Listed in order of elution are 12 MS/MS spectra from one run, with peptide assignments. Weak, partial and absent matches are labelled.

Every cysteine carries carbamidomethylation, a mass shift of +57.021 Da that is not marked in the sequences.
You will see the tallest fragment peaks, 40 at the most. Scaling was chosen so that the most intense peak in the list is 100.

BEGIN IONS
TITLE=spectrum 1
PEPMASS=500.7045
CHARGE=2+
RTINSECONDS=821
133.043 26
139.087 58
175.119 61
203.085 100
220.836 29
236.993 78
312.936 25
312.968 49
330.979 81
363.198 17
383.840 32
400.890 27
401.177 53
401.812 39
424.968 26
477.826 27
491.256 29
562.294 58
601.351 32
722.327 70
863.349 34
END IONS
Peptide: M[+15.9949]MCAQSTR 0.60; alternatively MM[+15.9949]CAQSTR 0.35
Marked peaks (top candidate):
m/z 722.327: y6
m/z 175.119: y1
m/z 562.294: y5
m/z 491.256: y4
m/z 133.043: imm. C(cam)
m/z 363.198: y3

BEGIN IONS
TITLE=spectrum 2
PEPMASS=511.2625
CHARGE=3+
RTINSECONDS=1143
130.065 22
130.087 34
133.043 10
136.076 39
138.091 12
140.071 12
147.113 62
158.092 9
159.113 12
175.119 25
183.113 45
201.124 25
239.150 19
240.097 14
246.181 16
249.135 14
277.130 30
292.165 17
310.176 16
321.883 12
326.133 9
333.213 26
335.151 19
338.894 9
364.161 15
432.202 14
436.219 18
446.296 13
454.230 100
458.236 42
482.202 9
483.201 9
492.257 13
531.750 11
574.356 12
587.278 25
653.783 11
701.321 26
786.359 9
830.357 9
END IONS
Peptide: VRSDENEQQLSVK 0.99
Marked peaks:
m/z 147.113: y1
m/z 458.236: b4
m/z 130.087: y1-NH3
m/z 333.213: y3
m/z 701.321: b6
m/z 587.278: b5
m/z 239.150: b2-NH3
m/z 246.181: y2
m/z 446.296: y4
m/z 574.356: y5
m/z 830.357: b7

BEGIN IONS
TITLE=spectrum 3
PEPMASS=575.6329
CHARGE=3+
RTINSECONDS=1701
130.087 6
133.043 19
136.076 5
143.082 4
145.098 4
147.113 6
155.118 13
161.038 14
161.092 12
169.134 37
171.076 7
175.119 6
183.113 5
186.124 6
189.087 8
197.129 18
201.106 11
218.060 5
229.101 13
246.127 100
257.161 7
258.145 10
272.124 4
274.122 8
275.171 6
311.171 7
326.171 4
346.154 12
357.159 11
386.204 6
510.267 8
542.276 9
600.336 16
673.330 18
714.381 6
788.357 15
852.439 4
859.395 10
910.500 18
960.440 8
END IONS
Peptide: CLPVCGKPVNPVEQK 0.90
Marked peaks:
m/z 246.127: a2
m/z 169.134: int PV-CO
m/z 133.043: a1
m/z 197.129: int PV
m/z 910.500: y8
m/z 600.336: y5
m/z 346.154: int CGK
m/z 357.159: int PVC
m/z 258.145: y2-NH3
m/z 542.276: int PVCGK
m/z 274.122: b2
m/z 311.171: int PVN
m/z 257.161: y2-H2O
m/z 275.171: y2
m/z 386.204: y3-H2O
m/z 186.124: int GK
m/z 714.381: y6
m/z 130.087: y1-NH3
m/z 147.113: y1
m/z 218.060: int CG
m/z 326.171: int PVE
Looks chimeric with: TSTADYSTFR, 2+, precursor 574.77. Ions: y1 175.119, b2 189.087, y4 510.267, y5 673.330, y6 788.357, y7 859.395, y8 960.440

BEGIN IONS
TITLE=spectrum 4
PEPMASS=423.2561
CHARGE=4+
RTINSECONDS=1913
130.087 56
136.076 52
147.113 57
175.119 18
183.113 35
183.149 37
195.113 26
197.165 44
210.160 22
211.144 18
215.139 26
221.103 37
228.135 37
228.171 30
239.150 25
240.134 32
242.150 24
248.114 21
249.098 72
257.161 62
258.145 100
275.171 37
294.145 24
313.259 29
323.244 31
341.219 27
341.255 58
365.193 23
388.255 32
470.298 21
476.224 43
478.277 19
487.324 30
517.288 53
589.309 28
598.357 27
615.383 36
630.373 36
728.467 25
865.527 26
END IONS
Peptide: KVIEQVQHINLLQK 0.99
Marked peaks:
m/z 258.145: y2-NH3
m/z 257.161: y2-H2O
m/z 341.255: b3
m/z 147.113: y1
m/z 130.087: y1-NH3
m/z 228.135: int QV
m/z 275.171: y2
m/z 615.383: y5
m/z 388.255: y3
m/z 323.244: b3-H2O
m/z 228.171: b2
m/z 313.259: a3
m/z 341.219: int INL
m/z 598.357: b5
m/z 865.527: y7
m/z 728.467: y6
m/z 242.150: int LQ
m/z 365.193: int VQH
m/z 210.160: b2-H2O
m/z 470.298: b4
m/z 478.277: int VQHI
m/z 211.144: b2-NH3

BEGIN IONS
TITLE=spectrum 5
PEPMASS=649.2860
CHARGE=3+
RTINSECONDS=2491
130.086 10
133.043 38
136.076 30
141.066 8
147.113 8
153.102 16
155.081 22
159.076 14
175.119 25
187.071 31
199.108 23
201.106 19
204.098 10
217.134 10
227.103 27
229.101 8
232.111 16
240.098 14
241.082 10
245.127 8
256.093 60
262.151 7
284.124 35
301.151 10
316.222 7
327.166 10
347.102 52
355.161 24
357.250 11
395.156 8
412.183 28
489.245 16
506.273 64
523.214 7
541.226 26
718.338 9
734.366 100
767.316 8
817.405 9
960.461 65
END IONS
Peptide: GECVPGEQEPEPMPFSR 0.90
Marked peaks:
m/z 734.366: y6
m/z 960.461: y8
m/z 506.273: y4
m/z 347.102: b3
m/z 133.043: imm. C(cam)
m/z 284.124: int PGE
m/z 187.071: b2
m/z 412.183: int PGEQ
m/z 227.103: int EP
m/z 541.226: int PGEQE
m/z 175.119: y1
m/z 355.161: int QEP
m/z 199.108: int EP-CO
m/z 155.081: int PG
m/z 201.106: int PM-CO
m/z 489.245: y4-NH3
m/z 159.076: a2
m/z 245.127: y2-NH3
m/z 229.101: int PM
m/z 262.151: y2

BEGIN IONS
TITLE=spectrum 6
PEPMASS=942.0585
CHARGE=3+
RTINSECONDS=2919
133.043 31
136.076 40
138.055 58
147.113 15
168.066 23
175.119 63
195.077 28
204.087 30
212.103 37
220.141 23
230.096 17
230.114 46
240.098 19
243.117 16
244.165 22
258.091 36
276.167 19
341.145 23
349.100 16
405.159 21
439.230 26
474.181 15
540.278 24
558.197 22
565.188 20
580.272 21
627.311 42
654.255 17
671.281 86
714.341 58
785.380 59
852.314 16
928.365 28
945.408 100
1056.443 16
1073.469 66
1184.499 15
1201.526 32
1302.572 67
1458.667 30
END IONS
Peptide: NPEGCLPCFCMGVTQQCASSTYTR 0.99
Marked peaks:
m/z 945.408: y8
m/z 671.281: b6
m/z 1302.572: y11
m/z 1073.469: y9
m/z 175.119: y1
m/z 785.380: y7
m/z 714.341: y6
m/z 230.114: int TQ
m/z 627.311: y5
m/z 136.076: imm. Y
m/z 212.103: b2
m/z 258.091: int PC
m/z 1201.526: y10
m/z 133.043: imm. C(cam)
m/z 1458.667: y13
m/z 928.365: b8
m/z 195.077: b2-NH3
m/z 439.230: y3
m/z 540.278: y4
m/z 341.145: b3
m/z 558.197: b5
m/z 405.159: int PCF
m/z 565.188: int PCFC
m/z 276.167: y2
m/z 654.255: b6-NH3
m/z 230.096: int PC-CO
m/z 349.100: int CMG
m/z 1056.443: y9-NH3
m/z 1184.499: y10-NH3

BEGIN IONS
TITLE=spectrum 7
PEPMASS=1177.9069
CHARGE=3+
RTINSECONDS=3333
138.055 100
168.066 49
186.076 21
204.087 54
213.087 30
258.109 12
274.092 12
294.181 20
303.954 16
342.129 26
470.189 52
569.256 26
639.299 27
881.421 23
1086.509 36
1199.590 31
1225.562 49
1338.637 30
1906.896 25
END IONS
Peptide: KAGTQELDDQIQANLPDEQVLSEQEIDETFK 0.90
Marked peaks:
m/z 470.189: int PDEQ
m/z 1225.562: y10
m/z 1086.509: b10
m/z 1199.590: b11
m/z 1338.637: y11
m/z 639.299: y5
m/z 569.256: int PDEQV
m/z 342.129: int PDE
m/z 1906.896: y16
m/z 881.421: y7
m/z 294.181: y2

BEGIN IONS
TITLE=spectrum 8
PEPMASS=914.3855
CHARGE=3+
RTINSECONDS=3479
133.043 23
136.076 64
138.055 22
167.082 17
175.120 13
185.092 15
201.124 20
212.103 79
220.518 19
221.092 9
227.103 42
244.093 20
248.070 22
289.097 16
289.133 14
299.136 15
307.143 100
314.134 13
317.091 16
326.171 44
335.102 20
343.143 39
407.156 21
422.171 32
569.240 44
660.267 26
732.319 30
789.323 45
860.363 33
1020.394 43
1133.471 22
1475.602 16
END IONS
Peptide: CSSPEVYGADISPNMLCAGYFDCK 0.90
Marked peaks:
m/z 307.143: y2
m/z 212.103: int PN
m/z 136.076: imm. Y
m/z 789.323: y6
m/z 326.171: int PEV
m/z 569.240: y4
m/z 1020.394: y8
m/z 227.103: int PE
m/z 343.143: int PNM
m/z 860.363: y7
m/z 422.171: y3
m/z 660.267: b6
m/z 133.043: a1
m/z 248.070: b2
m/z 1133.471: y9
m/z 407.156: int YGAD
m/z 201.124: int IS
m/z 244.093: int GAD
m/z 335.102: b3
m/z 167.082: int SP-H2O
m/z 1475.602: y12
m/z 289.097: int CAG
m/z 317.091: b3-H2O
m/z 185.092: int SP
m/z 299.136: int SPN
m/z 289.133: y2-H2O
m/z 314.134: int SPE
m/z 221.092: int YG

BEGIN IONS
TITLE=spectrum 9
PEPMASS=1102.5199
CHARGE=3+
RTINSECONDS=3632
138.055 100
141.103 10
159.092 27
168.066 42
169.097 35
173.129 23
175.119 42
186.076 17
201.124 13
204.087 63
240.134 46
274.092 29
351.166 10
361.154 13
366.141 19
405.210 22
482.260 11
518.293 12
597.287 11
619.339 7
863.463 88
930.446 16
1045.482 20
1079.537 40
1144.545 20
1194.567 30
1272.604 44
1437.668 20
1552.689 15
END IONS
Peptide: TVCVYGHLDVQPAALEDGWDSEPFTLTER 0.99
Marked peaks:
m/z 863.463: y7
m/z 240.134: int PAA
m/z 1272.604: b11
m/z 175.119: y1
m/z 1079.537: y9
m/z 169.097: int PA
m/z 1194.567: y10
m/z 159.092: imm. W
m/z 173.129: a2
m/z 405.210: y3
m/z 1437.668: y12
m/z 1045.482: b9
m/z 1144.545: b10
m/z 930.446: b8
m/z 1552.689: y13
m/z 201.124: b2
m/z 361.154: b3
m/z 518.293: y4
m/z 597.287: int PAALED
m/z 482.260: int PAALE
m/z 141.103: int PA-CO
m/z 619.339: y5

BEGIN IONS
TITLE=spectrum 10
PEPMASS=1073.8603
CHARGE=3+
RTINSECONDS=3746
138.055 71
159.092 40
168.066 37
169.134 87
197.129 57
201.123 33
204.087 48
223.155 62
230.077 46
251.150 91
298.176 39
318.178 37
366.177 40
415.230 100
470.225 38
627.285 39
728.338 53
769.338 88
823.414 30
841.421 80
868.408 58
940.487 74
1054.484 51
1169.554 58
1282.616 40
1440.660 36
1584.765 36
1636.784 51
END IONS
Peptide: HLDFNTLVDNISVDPVTGDLWVGCHPNGK 0.99
Marked peaks:
m/z 415.230: y4
m/z 251.150: b2
m/z 769.338: y7
m/z 169.134: int PV-CO
m/z 841.421: b7
m/z 940.487: b8
m/z 223.155: a2
m/z 868.408: y8
m/z 1169.554: b10
m/z 197.129: int PV
m/z 728.338: b6
m/z 1636.784: y15
m/z 1054.484: y9
m/z 230.077: int DN
m/z 366.177: b3
m/z 159.092: imm. W
m/z 298.176: int PVT
m/z 627.285: b5
m/z 470.225: int PVTGD
m/z 318.178: y3
m/z 1440.660: y13
m/z 201.123: int IS
m/z 823.414: b7-H2O

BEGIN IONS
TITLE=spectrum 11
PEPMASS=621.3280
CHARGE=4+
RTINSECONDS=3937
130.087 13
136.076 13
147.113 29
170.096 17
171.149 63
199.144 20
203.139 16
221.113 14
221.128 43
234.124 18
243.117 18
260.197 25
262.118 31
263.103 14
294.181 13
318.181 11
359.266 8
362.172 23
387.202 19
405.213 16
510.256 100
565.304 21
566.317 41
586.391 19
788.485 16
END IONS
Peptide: VVTFCDFVHNTFQVTTGGIVLK 0.90
Marked peaks:
m/z 171.149: a2
m/z 147.113: y1
m/z 260.197: y2
m/z 362.172: int DFV
m/z 199.144: b2
m/z 586.391: y6
m/z 788.485: y8
m/z 130.087: y1-NH3
m/z 359.266: y3

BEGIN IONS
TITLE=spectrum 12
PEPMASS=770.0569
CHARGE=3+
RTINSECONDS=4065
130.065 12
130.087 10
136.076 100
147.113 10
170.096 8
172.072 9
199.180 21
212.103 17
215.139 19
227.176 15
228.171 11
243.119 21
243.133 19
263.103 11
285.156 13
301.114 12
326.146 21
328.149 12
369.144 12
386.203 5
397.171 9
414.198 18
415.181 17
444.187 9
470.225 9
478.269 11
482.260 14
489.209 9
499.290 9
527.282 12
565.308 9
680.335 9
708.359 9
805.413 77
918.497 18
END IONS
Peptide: IEGNLIFDPNNYLPTESMLK 0.90
Marked peaks:
m/z 136.076: imm. Y
m/z 805.413: y7
m/z 199.180: int LI-CO
m/z 326.146: int PNN
m/z 243.133: b2
m/z 215.139: a2
m/z 414.198: b4
m/z 918.497: y8
m/z 415.181: int PTES
m/z 212.103: int PN
m/z 227.176: int LI
m/z 285.156: int GNL
m/z 527.282: b5
m/z 301.114: int EGN
m/z 328.149: int PTE
m/z 263.103: int FD
m/z 478.269: y4
m/z 130.087: y1-NH3
m/z 147.113: y1
m/z 499.290: a5
m/z 489.209: int PNNY
m/z 397.171: b4-NH3
m/z 172.072: int GN
m/z 708.359: y6
m/z 386.203: a4

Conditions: The sample comes from Equus caballus. Conditions of this sample: material: synovial fluid; health: osteoarthritis; extract: ProteoMiner low-abundance protein enrichment, on-bead tryptic digest. The proteins were cleaved with trypsin. Mass spectrometer used: Q Exactive.